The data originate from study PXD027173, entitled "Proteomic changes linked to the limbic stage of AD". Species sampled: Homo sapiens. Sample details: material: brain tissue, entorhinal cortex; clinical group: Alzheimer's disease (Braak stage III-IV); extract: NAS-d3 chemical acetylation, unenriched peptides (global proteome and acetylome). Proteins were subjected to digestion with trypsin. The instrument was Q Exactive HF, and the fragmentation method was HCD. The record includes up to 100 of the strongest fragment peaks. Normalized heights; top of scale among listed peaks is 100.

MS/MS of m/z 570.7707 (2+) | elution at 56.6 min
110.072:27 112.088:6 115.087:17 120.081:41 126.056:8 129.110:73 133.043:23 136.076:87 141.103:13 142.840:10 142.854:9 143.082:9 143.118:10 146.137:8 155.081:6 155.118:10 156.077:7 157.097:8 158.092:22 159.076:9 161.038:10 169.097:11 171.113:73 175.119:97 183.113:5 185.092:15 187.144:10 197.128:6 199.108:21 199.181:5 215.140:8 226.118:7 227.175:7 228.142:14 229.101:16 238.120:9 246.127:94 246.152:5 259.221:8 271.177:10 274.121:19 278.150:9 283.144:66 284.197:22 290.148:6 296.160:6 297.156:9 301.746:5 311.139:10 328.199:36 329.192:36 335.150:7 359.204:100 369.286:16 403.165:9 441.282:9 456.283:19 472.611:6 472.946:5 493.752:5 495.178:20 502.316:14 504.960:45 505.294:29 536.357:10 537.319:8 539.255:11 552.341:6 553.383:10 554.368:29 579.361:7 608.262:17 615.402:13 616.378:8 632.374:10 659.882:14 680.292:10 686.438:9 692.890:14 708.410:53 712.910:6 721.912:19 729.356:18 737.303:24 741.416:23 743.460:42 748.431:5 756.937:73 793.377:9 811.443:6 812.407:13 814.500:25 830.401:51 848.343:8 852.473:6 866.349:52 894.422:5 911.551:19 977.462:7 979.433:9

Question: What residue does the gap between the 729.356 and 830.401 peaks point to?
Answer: The step is 101.045; threonine (T) has residue mass 101.048 and matches it.

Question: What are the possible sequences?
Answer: YFTGTPDPSR (prob. 0.98)

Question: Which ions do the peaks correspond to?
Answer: imm R-NH3 = 112.088, imm F = 120.081, imm Y = 136.076, y1-NH3 = 158.092, y1 = 175.119, a2 = 283.144, b2 = 311.139, y3 = 359.204, y7 = 729.356, y8 = 830.401, y9 = 977.462

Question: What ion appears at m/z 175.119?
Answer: m/z 175.119 corresponds to y1, i.e. the last residue (R), charge 1+.

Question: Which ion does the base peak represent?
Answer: m/z 359.204 corresponds to y3, i.e. the last 3 residues (PSR), charge 1+.